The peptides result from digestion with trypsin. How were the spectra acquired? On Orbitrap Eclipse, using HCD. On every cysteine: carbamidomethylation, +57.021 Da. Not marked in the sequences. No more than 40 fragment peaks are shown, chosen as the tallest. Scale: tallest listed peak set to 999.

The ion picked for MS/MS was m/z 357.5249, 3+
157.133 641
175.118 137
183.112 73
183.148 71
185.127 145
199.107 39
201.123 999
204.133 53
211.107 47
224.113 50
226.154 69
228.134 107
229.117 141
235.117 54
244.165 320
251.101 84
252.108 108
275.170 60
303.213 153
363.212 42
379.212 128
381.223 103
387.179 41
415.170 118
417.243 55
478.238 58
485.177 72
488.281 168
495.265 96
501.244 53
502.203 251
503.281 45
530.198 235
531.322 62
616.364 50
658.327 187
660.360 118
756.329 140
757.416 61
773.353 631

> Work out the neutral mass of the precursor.
In daltons, 1069.553, from (m/z − 1.00728) × 3.

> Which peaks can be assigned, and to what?
157.13 a2 | 185.13 b2 | 226.15 y2-H2O | 244.17 y2 | 363.21 y3-H2O | 381.22 y3 | 387.18 y6++ | 415.17 int YNH | 478.24 y4-NH3 | 495.27 y4 | 530.20 int DYNH | 658.33 y5 | 756.33 y6-NH3 | 773.35 y6

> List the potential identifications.
LAIDYNHPK 99%

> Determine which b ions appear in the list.
b2.

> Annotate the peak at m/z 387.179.
That peak, m/z 387.179, is y6++: the last 6 residues (DYNHPK), charge 2+.